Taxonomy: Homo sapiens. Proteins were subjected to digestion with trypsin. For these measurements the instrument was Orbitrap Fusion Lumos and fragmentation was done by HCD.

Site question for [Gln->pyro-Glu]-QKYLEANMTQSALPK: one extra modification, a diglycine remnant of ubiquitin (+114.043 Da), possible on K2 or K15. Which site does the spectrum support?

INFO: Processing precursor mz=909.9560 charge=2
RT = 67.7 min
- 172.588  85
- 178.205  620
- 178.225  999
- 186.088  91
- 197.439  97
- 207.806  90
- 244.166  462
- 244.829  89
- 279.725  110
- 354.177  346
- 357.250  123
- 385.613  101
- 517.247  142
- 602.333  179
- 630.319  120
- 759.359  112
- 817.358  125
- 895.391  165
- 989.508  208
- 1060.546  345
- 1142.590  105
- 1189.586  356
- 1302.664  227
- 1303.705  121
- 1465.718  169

The answer is K2, corresponding to [Gln->pyro-Glu]-QK[GG]YLEANMTQSALPK. For y2 at 244.166, b2 at 354.177 and y11 at 1189.586, K2 gives a match and placement on K15 gives none.

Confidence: 0.99
What each peak is: int(AN) 186.088, y2 244.166, b2 354.177, y3 357.250, b3 517.247, a4 602.333, b4 630.319, b5 759.359, y9 989.508, y10 1060.546, y11 1189.586, y12 1302.664, y13 1465.718